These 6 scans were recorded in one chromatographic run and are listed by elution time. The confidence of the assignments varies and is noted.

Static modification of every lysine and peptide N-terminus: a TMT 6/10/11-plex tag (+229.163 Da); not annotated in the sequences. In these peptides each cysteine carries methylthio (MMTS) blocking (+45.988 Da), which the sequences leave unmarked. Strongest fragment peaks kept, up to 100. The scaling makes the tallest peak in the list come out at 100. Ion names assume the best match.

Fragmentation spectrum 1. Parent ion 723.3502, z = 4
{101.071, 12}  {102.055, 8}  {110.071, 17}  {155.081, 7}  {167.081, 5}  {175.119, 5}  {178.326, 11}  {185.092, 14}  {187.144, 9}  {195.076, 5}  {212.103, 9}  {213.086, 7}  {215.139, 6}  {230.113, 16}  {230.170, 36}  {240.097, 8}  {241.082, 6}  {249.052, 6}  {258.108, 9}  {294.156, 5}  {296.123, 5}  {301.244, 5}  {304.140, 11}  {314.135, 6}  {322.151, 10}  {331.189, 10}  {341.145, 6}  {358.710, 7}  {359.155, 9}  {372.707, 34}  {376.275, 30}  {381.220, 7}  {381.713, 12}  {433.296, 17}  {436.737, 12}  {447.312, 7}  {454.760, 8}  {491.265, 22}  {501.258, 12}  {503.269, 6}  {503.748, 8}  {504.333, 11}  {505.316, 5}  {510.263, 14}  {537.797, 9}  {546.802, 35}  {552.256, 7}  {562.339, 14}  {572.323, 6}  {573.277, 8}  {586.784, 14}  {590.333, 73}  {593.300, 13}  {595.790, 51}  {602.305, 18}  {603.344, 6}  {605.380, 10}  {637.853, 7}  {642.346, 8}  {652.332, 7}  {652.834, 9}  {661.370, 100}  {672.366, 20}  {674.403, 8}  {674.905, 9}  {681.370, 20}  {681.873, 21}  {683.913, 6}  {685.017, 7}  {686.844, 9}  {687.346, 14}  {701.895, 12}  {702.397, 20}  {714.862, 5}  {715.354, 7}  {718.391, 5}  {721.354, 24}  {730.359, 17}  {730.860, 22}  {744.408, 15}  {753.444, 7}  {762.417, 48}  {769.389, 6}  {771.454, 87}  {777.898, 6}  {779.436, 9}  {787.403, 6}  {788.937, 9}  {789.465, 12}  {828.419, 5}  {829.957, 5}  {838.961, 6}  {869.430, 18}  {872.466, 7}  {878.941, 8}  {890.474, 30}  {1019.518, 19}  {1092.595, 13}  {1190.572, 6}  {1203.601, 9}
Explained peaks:
b5	661.370
y6-H3PO4	771.454
b4	590.333
y9++	595.790
b6	762.417
whole tag	230.170
y9-H3PO4++	546.802
y1	376.275
b7	890.474
b3	491.265
y12-H3PO4++ 13C	730.860
y6	869.430
Imm-H	110.071
y2	433.296
y12-H3PO4++	730.359
int(TQ)	230.113
b6-H2O	744.408
int(PS)	185.092
a4	562.339
y9-H2O++	586.784
y11-H3PO4++ 13C	687.346
y9-H3PO4	1092.595
Imm-Q	101.071
int(PSH-H2O)	304.140
y3	504.333
y4	605.380
int(PSH)	322.151
y11-H3PO4++	686.844
b10-NH3	1203.601
int(TQ-H2O)	212.103
y10++ 13C	652.834
int(TL-CO)	187.144
y7-H3PO4++	454.760
y7++	503.748
y5-H3PO4	674.403
b7-H2O	872.466
y10++	652.332
y9	1190.572
y10-H3PO4++	603.344
b4-H2O	572.323
int(TL)	215.139
int(PS-H2O)	167.081
Proposed sequence: SSSVATQQTTLSS(+79.97)IPSHPS(+79.97)TAGK, medium / SSSVATQQTTLS(+79.97)SIPSHPS(+79.97)TAGK, very low

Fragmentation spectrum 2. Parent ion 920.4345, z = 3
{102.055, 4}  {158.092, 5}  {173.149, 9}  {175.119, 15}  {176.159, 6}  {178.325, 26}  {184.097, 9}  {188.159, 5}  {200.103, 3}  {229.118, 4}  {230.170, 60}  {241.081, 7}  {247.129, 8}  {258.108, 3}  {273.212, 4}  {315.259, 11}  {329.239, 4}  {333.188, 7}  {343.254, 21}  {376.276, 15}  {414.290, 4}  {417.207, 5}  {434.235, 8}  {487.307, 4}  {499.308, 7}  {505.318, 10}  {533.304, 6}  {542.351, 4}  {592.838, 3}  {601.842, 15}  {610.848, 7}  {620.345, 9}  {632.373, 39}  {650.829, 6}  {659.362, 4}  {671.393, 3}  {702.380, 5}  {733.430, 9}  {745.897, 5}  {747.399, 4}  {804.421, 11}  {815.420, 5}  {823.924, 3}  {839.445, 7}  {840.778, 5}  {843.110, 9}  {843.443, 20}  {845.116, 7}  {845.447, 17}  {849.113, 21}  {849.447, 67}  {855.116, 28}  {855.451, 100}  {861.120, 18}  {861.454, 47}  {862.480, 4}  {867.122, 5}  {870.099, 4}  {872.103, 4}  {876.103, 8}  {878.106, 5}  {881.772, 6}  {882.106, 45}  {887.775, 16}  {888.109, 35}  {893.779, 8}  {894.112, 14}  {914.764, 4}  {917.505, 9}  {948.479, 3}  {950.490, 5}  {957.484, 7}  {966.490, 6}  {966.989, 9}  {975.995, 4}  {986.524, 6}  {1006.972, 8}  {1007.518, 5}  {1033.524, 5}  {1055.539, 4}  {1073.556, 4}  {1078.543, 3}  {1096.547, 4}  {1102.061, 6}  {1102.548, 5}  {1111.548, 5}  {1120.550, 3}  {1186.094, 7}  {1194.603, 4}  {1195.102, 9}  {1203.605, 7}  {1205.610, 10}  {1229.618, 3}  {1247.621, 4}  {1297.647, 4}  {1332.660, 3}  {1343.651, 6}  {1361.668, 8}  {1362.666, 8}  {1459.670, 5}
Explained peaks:
whole tag	230.170
y6	632.373
prec-H3PO4+++ 13C	888.109
b1	343.254
prec-H3PO4+++	887.775
b8-H3PO4++	601.842
y1	175.119
a1	315.259
y8	804.421
y9	917.505
y4	434.235
y14-H3PO4 13C	1362.666
y14-H3PO4	1361.668
b3-H3PO4	499.308
y3	333.188
y10-H3PO4	986.524
y5	533.304
b8++	650.829
b11-H3PO4++	745.897
y4-NH3	417.207
b10-H3PO4++	702.380
y1-NH3	158.092
y7	747.399
y11-H3PO4	1073.556
y13-H3PO4	1247.621
prec-NH3+++	914.764
Proposed sequence: LSS(+79.97)SKSGDNSSSS(+79.97)LGDVVTGTR, very low / LS(+79.97)SSKSGDNSSSS(+79.97)LGDVVTGTR, very low / LSSSKS(+79.97)GDNSSSS(+79.97)LGDVVTGTR, very low / LSSS(+79.97)KSGDNSSSS(+79.97)LGDVVTGTR, very low

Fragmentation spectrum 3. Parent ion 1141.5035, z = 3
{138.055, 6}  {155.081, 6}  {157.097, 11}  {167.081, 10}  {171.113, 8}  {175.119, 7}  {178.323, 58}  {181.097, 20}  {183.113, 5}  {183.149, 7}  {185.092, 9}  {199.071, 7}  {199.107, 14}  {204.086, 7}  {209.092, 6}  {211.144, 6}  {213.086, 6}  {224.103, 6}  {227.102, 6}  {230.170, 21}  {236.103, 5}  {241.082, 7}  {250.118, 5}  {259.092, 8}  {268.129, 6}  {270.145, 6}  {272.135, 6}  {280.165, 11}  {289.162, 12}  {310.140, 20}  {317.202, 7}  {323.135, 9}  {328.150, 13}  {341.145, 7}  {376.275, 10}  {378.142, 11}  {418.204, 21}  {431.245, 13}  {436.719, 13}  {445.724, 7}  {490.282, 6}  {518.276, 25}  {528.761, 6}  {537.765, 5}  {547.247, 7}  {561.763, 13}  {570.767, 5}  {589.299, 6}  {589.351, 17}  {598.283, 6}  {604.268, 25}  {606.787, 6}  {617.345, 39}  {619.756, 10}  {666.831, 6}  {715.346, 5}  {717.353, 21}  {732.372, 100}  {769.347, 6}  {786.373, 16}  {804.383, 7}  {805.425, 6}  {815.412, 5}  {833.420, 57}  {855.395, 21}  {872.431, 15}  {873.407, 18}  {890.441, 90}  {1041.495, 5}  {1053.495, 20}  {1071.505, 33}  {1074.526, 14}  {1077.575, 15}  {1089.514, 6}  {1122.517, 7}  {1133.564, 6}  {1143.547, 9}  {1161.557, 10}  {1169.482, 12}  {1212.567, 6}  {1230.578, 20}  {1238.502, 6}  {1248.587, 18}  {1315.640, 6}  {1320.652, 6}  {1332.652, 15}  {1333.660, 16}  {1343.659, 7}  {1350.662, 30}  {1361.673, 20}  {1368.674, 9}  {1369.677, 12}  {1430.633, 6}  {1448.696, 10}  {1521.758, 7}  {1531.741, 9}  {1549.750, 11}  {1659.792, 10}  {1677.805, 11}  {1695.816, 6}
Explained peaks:
b5	732.372
b7	890.441
b6	833.420
b4	617.345
y10-H3PO4	1071.505
b3	518.276
y5	604.268
y3	418.204
whole tag	230.170
y6	717.353
b11-H2O	1230.578
int(TP-H2O)	181.097
int(PTE-H2O)	310.140
b12	1361.673
b11	1248.587
b7-NH3	873.407
a4	589.351
y7-H3PO4	786.373
b7-H2O	872.431
int(TP)	199.107
b9	1074.526
int(PTE)	328.150
b2	431.245
y2	289.162
y10	1169.482
b14	1549.750
int(PLS(+79.97))	378.142
int(PS-CO)	157.097
b13	1448.696
b10	1161.557
int(PS-H2O)	167.081
y11-H3PO4++	619.756
b14-H2O	1531.741
b10-H2O	1143.547
int(PS)	185.092
int(EE)	259.092
int(LG)	171.113
a14	1521.758
b1	317.202
int(PL-CO)	183.149
y4	547.247
b12-H2O	1343.659
int(EE-H2O)	241.082
int(PL)	211.144
int(GP)	155.081
a6	805.425
a3	490.282
int(EP)	227.102
int(EP-H2O)	209.092
y11-H3PO4	1238.502
y2-NH3	272.135
a10	1133.564
b6-H2O	815.412
b5-NH3	715.346
Proposed sequence: SNSVDTGPSSSLSTPTEPLS(+79.97)PTSS(+79.97)LGEERN, low / SNSVDTGPSSSLSTPTEPLS(+79.97)PTS(+79.97)SLGEERN, very low / SNSVDTGPSSSLST(+79.97)PTEPLSPTSS(+79.97)LGEERN, very low / SNSVDTGPSSSLST(+79.97)PTEPLSPTS(+79.97)SLGEERN, very low

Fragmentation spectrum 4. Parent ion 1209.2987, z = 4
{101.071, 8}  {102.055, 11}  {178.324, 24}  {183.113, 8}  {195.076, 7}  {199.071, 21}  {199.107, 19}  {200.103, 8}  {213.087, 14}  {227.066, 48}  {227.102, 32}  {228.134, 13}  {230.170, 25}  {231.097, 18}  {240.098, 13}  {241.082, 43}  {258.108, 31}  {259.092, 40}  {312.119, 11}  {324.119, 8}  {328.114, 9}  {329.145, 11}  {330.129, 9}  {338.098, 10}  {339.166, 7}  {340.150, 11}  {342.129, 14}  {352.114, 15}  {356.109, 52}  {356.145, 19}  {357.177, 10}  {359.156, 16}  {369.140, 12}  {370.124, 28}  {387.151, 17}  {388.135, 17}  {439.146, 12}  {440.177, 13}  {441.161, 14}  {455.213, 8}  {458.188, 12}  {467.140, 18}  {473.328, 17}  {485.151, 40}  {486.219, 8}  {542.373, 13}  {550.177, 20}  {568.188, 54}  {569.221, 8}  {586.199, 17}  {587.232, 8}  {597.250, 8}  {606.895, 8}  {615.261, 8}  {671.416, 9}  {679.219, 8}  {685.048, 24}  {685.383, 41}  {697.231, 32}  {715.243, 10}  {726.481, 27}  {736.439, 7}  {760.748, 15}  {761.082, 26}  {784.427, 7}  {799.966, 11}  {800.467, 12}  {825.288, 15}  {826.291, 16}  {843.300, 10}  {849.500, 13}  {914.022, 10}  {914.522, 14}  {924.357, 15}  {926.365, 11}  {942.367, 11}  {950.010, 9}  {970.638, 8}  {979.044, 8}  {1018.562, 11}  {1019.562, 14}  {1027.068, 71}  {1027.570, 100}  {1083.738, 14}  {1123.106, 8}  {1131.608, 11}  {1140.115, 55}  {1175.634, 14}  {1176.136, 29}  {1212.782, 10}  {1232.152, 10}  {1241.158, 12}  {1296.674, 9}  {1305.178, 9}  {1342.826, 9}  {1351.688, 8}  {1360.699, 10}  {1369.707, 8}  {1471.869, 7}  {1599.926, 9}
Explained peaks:
y4	726.481
whole tag	230.170
y2	473.328
y11++ 13C	914.522
y5	1083.738
y5++	542.373
y10++	849.500
y9++ 13C	800.467
Imm-E	102.055
y9++	799.966
y11++	914.022
y6	1212.782
y7++	671.416
Imm-Q	101.071
y6++	606.895
Proposed sequence: S(+79.97)DEETEQVEEQYEEEEEAQEEEEVQEEEKPRPK, low / SDEET(+79.97)EQVEEQYEEEEEAQEEEEVQEEEKPRPK, very low / SDEETEQVEEQY(+79.97)EEEEEAQEEEEVQEEEKPRPK, very low

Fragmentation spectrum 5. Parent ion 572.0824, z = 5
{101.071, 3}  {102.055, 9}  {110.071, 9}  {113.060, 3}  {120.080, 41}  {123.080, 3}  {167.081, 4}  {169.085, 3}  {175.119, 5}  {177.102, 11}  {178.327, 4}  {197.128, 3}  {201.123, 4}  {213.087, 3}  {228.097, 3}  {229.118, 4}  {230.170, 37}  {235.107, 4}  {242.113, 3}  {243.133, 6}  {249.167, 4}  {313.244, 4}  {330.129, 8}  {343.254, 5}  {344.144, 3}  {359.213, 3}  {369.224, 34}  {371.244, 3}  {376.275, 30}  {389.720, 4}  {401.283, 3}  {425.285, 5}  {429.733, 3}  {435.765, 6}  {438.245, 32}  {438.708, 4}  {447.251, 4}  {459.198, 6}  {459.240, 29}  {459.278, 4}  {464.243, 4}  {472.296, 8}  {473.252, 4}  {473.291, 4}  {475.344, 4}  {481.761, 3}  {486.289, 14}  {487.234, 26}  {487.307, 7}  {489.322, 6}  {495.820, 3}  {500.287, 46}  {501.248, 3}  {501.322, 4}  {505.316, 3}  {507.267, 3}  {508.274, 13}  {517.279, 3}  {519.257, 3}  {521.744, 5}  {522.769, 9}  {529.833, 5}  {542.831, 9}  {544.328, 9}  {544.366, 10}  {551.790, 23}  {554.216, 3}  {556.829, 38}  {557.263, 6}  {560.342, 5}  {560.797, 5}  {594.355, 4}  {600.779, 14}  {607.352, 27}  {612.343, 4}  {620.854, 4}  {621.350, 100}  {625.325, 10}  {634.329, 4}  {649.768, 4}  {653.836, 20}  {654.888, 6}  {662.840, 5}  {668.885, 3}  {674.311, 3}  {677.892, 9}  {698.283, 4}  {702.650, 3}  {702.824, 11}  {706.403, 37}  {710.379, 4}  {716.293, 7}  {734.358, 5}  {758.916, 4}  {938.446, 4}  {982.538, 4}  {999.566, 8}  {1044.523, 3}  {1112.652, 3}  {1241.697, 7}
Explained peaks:
b8++	621.350
b6++	500.287
Imm-F	120.080
b7++	556.829
b10++	706.403
whole tag	230.170
y3	369.224
y4-H3PO4	438.245
y8++	487.234
y11-H3PO4++	600.779
y13-H3PO4++	702.824
Imm-E	102.055
b9++	677.892
b6	999.566
b8	1241.697
y10-H3PO4++	557.263
int(LE)	243.133
b5++	435.765
y1	175.119
y9-H3PO4++	521.744
b1	343.254
b8-H2O++	612.343
y7++	438.708
y7-H3PO4++	389.720
y11++	649.768
b6-NH3	982.538
int(FS)	235.107
b7	1112.652
y5-H2O	674.311
b4++	371.244
b9-H2O++	668.885
Proposed sequence: LRLEEELELGFSAS(+79.97)PPSRS(+79.97)PPR, medium / LRLEEELELGFSAS(+79.97)PPS(+79.97)RSPPR, very low / LRLEEELELGFS(+79.97)ASPPSRS(+79.97)PPR, very low

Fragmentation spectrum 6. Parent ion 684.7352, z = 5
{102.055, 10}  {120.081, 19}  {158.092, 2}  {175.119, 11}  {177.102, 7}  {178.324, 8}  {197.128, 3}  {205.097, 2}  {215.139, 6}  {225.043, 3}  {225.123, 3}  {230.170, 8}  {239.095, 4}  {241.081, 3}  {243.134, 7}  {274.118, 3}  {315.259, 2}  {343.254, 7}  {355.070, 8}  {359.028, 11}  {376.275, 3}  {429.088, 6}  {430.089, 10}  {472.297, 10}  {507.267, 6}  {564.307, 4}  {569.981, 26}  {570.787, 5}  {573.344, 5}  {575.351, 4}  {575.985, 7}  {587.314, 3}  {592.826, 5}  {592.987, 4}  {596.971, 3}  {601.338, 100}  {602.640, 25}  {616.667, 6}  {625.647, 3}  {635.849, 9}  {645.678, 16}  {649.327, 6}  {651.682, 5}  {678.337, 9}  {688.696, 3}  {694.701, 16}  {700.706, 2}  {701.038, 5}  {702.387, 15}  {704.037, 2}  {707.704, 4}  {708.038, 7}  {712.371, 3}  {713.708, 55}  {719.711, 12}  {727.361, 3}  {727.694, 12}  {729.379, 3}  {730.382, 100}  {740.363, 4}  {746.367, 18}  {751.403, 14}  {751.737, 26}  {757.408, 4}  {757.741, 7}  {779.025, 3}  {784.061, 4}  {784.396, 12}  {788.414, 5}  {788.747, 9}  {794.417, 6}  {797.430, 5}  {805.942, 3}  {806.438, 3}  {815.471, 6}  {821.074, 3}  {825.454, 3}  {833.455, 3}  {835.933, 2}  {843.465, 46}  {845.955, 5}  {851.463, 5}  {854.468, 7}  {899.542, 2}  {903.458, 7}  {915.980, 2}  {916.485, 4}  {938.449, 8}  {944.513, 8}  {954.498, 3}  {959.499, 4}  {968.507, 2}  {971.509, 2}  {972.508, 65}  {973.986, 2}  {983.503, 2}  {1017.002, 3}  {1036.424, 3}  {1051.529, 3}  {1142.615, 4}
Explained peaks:
b4	730.382
b3	601.338
b6	972.508
b5	843.465
y15+++	602.640
Imm-F	120.081
a4	702.387
y1	175.119
Imm-E	102.055
b2	472.297
y11-H3PO4++	635.849
whole tag	230.170
a6	944.513
int(GF-CO)	177.102
b1	343.254
y15-H3PO4++	854.468
int(EL)	243.134
y15++	903.458
a5	815.471
int(EL-CO)	215.139
y7	851.463
a3	573.344
y10-NH3++	592.826
b8	1142.615
y13-H3PO4++	757.408
y5	575.351
y20+++	779.025
y14-H3PO4++ 13C	806.438
b6-H2O	954.498
b4-H2O	712.371
y14-H3PO4++	805.942
int(EL-H2O)	225.123
y18-H3PO4++	1017.002
y7-H2O	833.455
b5-H2O	825.454
y1-NH3	158.092
int(GF)	205.097
a1	315.259
Proposed sequence: LEEELELGFSAS(+79.97)PPSRS(+79.97)PPRFELSSLR, medium / LEEELELGFS(+79.97)ASPPSRS(+79.97)PPRFELSSLR, very low / LEEELELGFSAS(+79.97)PPS(+79.97)RSPPRFELSSLR, very low

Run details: Derived from Mus musculus. The enzyme used for digestion was trypsin. Source instrument: Orbitrap Fusion Lumos.